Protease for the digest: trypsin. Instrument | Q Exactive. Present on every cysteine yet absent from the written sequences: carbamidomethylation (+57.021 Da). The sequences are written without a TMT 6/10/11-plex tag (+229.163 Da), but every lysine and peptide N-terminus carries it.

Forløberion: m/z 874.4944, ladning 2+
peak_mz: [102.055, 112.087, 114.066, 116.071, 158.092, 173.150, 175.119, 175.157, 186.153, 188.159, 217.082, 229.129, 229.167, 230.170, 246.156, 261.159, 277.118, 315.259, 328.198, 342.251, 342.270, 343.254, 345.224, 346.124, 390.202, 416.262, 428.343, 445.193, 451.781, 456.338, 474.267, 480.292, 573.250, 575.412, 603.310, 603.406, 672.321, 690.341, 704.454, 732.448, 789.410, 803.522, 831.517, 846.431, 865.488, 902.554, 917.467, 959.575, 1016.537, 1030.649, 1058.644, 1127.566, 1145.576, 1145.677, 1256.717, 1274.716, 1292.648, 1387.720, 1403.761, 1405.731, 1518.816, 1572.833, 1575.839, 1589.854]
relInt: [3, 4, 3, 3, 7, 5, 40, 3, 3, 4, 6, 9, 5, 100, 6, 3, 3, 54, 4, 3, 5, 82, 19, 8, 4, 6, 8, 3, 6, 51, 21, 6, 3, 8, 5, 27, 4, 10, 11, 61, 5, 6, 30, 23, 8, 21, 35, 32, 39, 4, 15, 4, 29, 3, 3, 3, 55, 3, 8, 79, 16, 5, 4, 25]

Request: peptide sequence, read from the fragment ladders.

The uncharged mass of the precursor at m/z 874.4944 (2+) is 1746.974 Da.

Starting from water plus a proton (19.018), the y series reads from the C-terminus:
y1 175.119: +156.101 = R
y2 246.156: +71.037 = A
y3 345.224: +99.068 = V
y4 474.267: +129.043 = E
y5 603.310: +129.043 = E
y6 690.341: +87.031 = S
y7 789.410: +99.069 = V
y8 846.431: +57.021 = G
y9 917.467: +71.036 = A
y10 1016.537: +99.070 = V
y11 1145.576: +129.039 = E
y12 1292.648: +147.072 = F
y13 1405.731: +113.083 = L/I
From the last y ion to the whole peptide (MH+): 342.25 = L/I with the terminal +229.16

b series | from N-terminus | start H+ (1.007):
b1 343.254: +342.247 = L/I with the terminal +229.16
b2 456.338: +113.084 = L/I
b3 603.406: +147.068 = F
b4 732.448: +129.042 = E
b5 831.517: +99.069 = V
b6 902.554: +71.037 = A
b7 959.575: +57.021 = G
b8 1058.644: +99.069 = V
b9 1145.677: +87.033 = S
b10 1274.716: +129.039 = E
b11 1403.761: +129.045 = E
From the last b ion up to MH+ less water: 326.21 = a gap of unknown composition

The peptide ILFEVAGVSEEVAR is the match, with a theoretical mass of 1746.972 Da. Telling L from I takes more than these masses.

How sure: high, 99%
Peak annotations:
102.055  imm(E)
112.087  imm(R-NH3)
158.092  y1-NH3
175.119  y1
217.082  internal-SE
229.129  y2-NH3
230.170  whole tag
246.156  y2
261.159  internal-LF
277.118  internal-FE
315.259  a1
328.198  y3-NH3
343.254  b1
345.224  y3
346.124  internal-SEE
390.202  internal-LFE
428.343  a2
445.193  internal-VSEE
456.338  b2
474.267  y4
575.412  a3
603.310  y5
603.406  b3
690.341  y6
704.454  a4
732.448  b4
789.410  y7
803.522  a5
831.517  b5
846.431  y8
865.488  precursor-H2O^2+
902.554  b6
917.467  y9
959.575  b7
1016.537  y10
1030.649  a8
1058.644  b8
1127.566  y11-H2O
1145.576  y11
1145.677  b9
1256.717  b10-H2O
1274.716  b10
1292.648  y12
1387.720  y13-H2O
1403.761  b11
1405.731  y13